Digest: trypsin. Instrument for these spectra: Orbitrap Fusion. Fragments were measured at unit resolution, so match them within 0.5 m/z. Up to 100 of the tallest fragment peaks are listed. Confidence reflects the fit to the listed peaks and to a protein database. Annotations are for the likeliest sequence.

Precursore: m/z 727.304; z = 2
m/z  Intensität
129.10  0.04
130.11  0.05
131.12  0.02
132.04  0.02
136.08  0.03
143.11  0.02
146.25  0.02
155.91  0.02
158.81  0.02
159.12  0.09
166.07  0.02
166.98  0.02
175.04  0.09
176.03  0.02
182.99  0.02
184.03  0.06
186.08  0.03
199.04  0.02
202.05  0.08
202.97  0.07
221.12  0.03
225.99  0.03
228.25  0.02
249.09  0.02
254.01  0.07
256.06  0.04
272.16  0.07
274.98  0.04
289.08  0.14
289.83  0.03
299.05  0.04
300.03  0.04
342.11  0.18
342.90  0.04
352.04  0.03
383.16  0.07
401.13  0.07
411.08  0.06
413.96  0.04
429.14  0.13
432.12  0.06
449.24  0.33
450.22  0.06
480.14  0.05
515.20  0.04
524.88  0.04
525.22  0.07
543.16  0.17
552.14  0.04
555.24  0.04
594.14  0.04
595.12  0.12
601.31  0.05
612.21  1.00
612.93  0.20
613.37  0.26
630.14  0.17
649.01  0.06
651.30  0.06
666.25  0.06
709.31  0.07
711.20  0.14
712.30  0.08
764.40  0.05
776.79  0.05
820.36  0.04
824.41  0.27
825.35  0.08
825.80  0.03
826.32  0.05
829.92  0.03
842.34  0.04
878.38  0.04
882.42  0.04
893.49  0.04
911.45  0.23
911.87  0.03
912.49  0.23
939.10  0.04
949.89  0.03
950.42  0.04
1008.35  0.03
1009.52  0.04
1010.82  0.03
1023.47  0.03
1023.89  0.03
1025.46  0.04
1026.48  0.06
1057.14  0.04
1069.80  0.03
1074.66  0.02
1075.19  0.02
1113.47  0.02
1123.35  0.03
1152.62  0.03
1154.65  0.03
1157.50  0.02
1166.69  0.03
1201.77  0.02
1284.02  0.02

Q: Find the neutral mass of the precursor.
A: It comes to 1452.593 Da, via (m/z − 1.00728) × 2.

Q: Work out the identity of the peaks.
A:
175.04,y1 +R
289.08,y2 +N
449.24,y3 +C(+57.02)
612.21,y4 +Y
824.41,y6 +VL
911.45,y7 +S
1025.46,y8 +N
342.11,b3 +(-17.03)-QDD
429.14,b4 +S
543.16,b5 +N
630.14,b6 +S
842.34,b8 +VL
272.16,y2-NH3
432.12,y3-NH3
893.49,y7-H2O
411.08,b4-H2O
525.22,b5-H2O
711.20,b7-H2O
199.04,a2
401.13,a4
515.20,a5
136.08,immonium Y
450.22,y3 M+1
712.30,b7-H2O M+1

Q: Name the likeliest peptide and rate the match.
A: (-17.03)-QDDSNSVLYC(+57.02)NR
Match probability: 0.99

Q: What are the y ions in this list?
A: y1, y2, y3, y4, y6, y7 and y8.